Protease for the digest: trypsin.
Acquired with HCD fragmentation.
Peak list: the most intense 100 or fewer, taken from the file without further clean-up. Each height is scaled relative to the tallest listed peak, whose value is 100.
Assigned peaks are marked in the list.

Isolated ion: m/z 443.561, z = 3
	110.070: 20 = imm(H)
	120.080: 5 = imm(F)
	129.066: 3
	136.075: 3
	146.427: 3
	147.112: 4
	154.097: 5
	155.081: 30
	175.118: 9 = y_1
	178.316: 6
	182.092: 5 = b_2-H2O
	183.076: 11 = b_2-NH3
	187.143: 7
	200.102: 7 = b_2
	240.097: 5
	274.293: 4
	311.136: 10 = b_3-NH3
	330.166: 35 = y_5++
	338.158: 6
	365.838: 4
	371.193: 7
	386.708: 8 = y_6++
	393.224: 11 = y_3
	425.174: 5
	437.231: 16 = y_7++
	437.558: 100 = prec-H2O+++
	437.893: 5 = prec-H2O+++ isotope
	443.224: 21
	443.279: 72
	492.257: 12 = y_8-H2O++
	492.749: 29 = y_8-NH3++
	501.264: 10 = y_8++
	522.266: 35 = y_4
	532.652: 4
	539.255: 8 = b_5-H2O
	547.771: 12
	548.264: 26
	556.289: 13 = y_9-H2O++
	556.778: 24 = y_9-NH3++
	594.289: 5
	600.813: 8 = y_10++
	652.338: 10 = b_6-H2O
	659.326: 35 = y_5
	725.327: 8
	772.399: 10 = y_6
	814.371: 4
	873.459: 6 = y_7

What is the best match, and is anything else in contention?
QAQQTLHEAFR (confident, 99%)

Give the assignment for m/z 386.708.
m/z 386.708 is identified as y_6++, representing the last 6 residues (LHEAFR), charge 2+.